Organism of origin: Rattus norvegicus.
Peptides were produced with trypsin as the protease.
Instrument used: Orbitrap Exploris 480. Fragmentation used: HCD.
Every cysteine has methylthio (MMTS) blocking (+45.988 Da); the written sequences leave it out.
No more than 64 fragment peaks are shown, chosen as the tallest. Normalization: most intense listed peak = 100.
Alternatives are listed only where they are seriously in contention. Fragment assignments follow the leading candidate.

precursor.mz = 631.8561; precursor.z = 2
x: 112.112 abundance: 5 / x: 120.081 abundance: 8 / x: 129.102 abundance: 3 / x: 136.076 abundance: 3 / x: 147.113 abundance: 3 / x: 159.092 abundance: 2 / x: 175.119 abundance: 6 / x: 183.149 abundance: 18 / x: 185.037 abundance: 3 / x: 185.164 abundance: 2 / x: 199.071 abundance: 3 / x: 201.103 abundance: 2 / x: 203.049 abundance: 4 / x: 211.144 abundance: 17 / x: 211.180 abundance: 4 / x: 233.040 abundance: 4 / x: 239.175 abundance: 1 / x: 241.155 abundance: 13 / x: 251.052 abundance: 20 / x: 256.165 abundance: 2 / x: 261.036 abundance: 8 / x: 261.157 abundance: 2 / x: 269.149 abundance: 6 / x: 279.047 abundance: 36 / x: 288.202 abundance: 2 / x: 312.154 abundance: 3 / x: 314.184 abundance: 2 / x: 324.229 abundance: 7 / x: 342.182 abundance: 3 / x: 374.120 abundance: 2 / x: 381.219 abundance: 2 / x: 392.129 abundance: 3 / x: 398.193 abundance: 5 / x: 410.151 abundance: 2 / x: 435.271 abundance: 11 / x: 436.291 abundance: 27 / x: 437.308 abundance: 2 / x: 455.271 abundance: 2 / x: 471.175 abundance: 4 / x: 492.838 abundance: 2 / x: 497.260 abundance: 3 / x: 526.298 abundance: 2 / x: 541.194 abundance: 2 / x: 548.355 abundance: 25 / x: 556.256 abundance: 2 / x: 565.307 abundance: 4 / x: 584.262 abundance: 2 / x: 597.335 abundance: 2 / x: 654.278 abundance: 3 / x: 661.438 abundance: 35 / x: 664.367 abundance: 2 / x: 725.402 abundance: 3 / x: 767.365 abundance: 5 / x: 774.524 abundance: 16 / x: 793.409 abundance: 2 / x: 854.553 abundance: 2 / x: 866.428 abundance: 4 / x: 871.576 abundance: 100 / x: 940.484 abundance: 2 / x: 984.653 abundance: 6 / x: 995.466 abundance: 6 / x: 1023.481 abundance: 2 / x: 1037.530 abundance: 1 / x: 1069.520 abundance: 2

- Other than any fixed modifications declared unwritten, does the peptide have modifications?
  None.

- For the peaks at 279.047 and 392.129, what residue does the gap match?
  gap=113.082; residue=leucine or isoleucine (L/I); residue mass=113.084

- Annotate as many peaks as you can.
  {"120.08": "imm F", "175.12": "y(1)", "183.15": "internal LP-CO", "211.14": "internal LP", "251.05": "a(2)", "261.04": "b(2)-H2O", "261.16": "internal IF", "279.05": "b(2)", "288.20": "y(2)", "324.23": "internal LPL", "374.12": "b(3)-H2O", "392.13": "b(3)", "435.27": "y(3)", "436.29": "y(7)++", "471.18": "b(4)-H2O", "492.84": "y(8)++", "548.36": "y(4)", "584.26": "b(5)-H2O", "661.44": "y(5)", "774.52": "y(6)", "854.55": "y(7)-NH3", "871.58": "y(7)", "984.65": "y(8)"}

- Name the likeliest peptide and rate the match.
  1) ECLPLIIFLR	confident, 99%

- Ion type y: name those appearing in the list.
  y1, y2, y3, y4, y5, y6, y7 and y8.